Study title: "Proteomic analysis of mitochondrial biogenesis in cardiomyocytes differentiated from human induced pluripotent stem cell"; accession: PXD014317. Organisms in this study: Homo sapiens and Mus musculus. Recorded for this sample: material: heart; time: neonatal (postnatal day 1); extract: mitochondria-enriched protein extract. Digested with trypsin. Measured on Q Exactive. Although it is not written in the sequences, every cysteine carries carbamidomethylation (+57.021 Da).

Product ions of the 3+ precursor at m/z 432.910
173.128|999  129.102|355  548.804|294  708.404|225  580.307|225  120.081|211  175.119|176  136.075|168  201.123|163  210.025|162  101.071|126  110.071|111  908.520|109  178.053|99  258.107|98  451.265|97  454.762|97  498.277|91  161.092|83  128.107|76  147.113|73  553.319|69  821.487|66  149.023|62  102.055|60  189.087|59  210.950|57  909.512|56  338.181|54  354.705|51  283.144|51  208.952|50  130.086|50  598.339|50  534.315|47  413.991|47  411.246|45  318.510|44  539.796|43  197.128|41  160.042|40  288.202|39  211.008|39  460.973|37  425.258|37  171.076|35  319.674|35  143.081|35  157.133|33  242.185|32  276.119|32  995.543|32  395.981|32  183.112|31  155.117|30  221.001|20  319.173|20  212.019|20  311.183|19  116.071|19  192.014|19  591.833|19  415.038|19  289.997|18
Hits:
#1 TVTSSLKELYR | secure, 99%
PTMs: none
Formula: C57H97N15O19
Theoretical neutral mass: 1295.7085 Da
Source protein: EH domain-containing protein 2 (Ehd2, Q8BH64)
Residues: 20-30
Annotated peaks:
mz,ion
175.119,y(1)
338.181,y(2)
451.265,y(3)
580.307,y(4)
708.404,y(5)
354.705,y(5)^2
821.487,y(6)
411.246,y(6)^2
908.520,y(7)
454.762,y(7)^2
995.543,y(8)
498.277,y(8)^2
548.804,y(9)^2
598.339,y(10)^2
201.123,b(2)
539.796,y(9)-H2O^2
183.112,b(2)-H2O
173.128,a(2)
161.092,int. TS-CO
171.076,int. TS-H2O
189.087,int. TS
242.185,int. LK
258.107,int. TSS-H2O
276.119,int. TSS
102.055,E immonium
136.075,Y immonium